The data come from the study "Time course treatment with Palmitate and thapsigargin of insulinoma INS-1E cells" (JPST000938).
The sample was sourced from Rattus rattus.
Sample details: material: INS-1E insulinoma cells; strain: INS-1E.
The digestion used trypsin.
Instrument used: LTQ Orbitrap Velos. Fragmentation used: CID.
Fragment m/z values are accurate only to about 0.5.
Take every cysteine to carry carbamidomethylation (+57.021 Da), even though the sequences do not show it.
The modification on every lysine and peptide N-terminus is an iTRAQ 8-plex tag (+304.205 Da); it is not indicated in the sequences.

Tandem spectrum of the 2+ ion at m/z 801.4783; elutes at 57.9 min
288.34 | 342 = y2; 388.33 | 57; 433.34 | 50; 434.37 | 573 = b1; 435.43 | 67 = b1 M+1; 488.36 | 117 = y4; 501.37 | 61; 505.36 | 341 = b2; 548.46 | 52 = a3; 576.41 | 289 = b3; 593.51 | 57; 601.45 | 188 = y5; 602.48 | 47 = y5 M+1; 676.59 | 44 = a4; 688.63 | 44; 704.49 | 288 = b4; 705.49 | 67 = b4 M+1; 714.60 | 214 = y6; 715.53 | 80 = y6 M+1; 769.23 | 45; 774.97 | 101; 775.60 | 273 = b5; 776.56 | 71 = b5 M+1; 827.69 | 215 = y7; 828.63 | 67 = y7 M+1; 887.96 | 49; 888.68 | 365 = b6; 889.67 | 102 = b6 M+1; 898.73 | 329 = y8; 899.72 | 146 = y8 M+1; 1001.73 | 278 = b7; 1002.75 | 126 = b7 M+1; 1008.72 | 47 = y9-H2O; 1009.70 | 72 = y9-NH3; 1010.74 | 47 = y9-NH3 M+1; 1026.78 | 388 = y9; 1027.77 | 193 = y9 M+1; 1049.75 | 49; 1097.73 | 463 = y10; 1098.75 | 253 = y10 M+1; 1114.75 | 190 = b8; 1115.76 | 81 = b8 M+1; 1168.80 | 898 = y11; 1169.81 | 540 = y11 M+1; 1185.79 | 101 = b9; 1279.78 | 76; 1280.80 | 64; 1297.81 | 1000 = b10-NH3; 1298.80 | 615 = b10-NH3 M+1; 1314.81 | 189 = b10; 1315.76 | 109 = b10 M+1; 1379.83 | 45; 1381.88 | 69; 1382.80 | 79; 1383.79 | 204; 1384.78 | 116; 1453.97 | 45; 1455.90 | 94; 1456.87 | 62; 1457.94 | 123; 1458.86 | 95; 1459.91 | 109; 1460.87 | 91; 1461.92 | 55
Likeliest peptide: EAAQALLLAELR
Match probability: 99%
Modified residues: only the fixed ones
Molecular formula: C64[13C]7H124N19[15N]O21
Monoisotopic mass: 1600.9455 Da
Precursor error: -2.2 ppm
Share of listed intensity explained: 84%
Bonds covered: 10 of 11
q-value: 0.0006